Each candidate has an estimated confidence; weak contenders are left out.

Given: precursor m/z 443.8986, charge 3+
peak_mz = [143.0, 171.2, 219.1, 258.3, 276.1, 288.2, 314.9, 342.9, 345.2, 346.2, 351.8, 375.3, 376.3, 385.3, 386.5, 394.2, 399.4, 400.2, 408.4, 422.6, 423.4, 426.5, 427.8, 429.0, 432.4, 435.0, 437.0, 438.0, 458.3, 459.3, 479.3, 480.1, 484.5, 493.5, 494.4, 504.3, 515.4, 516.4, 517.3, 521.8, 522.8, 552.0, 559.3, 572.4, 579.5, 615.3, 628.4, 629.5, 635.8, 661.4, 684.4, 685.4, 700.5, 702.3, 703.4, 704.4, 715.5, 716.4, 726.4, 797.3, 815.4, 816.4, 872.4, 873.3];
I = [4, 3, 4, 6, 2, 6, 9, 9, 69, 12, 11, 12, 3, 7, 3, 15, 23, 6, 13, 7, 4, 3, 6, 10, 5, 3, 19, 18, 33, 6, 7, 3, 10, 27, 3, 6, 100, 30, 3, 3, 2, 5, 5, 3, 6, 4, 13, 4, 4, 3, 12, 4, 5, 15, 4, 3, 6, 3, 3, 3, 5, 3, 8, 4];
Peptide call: MM[Oxidation]HQASIGLGIR (0.60) / M[Oxidation]MHQASIGLGIR (0.40)
The fragments leave the site open.
Protein match: N5-carboxyaminoimidazole ribonucleotide synthase (purK, A0A9X5LRX1); Position in protein: 19-30; Organism: Cutibacterium granulosum
Peak labels, taking the likeliest candidate: y2 (288.2); y3 (345.2); y4 (458.3); y5 (515.4); y6 (628.4); y6^2+ (314.9); y7 (715.5); b5 (615.3); b6 (702.3); b6^2+ (351.8); b7 (815.4); b7^2+ (408.4); b8 (872.4); b8^2+ (437.0); b9^2+ (493.5); b10^2+ (521.8); b7-H2O (797.3); b7-H2O^2+ (399.4); b9-H2O^2+ (484.5); y8^2+ or y11-H2O^3+ (394.2); y4 isotope (459.3); y5 isotope (516.4); y6 isotope (629.5); b6 isotope (703.4); y7 isotope (716.4); b8 isotope (873.3)

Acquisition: The sample was taken from Cutibacterium granulosum DSM 20700. Digestion protease: trypsin. Run on Orbitrap Fusion Lumos, fragmented with CID. Fragment m/z values are accurate only to about 0.5.